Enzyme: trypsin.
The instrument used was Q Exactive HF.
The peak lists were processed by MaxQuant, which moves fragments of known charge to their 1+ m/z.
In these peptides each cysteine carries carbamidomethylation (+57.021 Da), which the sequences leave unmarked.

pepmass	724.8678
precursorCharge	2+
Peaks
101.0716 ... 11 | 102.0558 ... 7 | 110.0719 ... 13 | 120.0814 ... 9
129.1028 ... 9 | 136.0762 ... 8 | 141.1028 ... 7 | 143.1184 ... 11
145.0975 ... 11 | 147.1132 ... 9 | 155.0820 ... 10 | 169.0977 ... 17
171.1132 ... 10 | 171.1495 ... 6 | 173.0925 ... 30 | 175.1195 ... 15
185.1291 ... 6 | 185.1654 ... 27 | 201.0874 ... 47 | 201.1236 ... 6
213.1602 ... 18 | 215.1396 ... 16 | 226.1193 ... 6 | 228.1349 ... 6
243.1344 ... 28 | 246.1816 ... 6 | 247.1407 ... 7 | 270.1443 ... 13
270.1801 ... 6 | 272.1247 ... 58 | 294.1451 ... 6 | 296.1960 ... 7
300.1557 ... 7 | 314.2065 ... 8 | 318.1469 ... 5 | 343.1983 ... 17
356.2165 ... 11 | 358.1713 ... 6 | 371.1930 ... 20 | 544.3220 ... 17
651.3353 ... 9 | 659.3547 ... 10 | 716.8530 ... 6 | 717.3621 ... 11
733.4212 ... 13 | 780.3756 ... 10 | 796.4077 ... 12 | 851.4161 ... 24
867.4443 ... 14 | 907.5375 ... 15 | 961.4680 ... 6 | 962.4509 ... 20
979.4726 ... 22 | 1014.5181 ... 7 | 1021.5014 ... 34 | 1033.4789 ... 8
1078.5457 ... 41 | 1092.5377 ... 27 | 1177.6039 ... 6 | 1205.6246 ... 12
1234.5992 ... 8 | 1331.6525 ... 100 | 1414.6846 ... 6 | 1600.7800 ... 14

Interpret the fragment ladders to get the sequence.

Converting the precursor at m/z 724.8678 (2+) to neutral mass gives 1447.721 Da.

y ladder, read from the C-terminal end, beginning with water plus a proton (19.018):
y1 147.1132: +128.0954 = K
y2 246.1816: +99.0684 = V
y(n) 651.3353: +405.1537 = a stretch of undetermined residues
y(n) 780.3756: +129.0403 = E
y(n) 851.4161: +71.0405 = A
y(n) 979.4726: +128.0565 = Q
y(n) 1078.5457: +99.0731 = V
y(n) 1177.6039: +99.0582 = V
What is left from the last y ion to MH+: 271.12 = a mass that would fit D + R

b ladder as read from the N-terminus, with a proton (1.007) as the base:
b2 201.0874: +200.0801 = a mass that would fit A + E
b3 272.1247: +71.0373 = A
b4 371.1930: +99.0683 = V

These steps get as far as [200.0801 Da]AVVQAE[405.1537 Da]VK, leaving the gaps open.

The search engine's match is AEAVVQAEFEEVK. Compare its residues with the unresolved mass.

AE weighs 200.080, for the gap of 200.0801.
FEE weighs 405.154, for the gap of 405.1537.
The whole peptide comes to 1447.719 Da, against 1447.721 measured.

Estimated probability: 0.99
Fragment annotation:
- 147.1132: y1
- 246.1816: y2
- 651.3353: y5
- 780.3756: y6
- 851.4161: y7
- 979.4726: y8
- 1078.5457: y9
- 1177.6039: y10
- 201.0874: b2
- 272.1247: b3
- 371.1930: b4
- 129.1028: y1-H2O
- 961.4680: y8-H2O
- 962.4509: y8-NH3
- 173.0925: a2
- 343.1983: a4
- 270.1801: internal-AVV
- 300.1557: internal-EAV
- 101.0716: immonium Q
- 102.0558: immonium E
- 120.0814: immonium F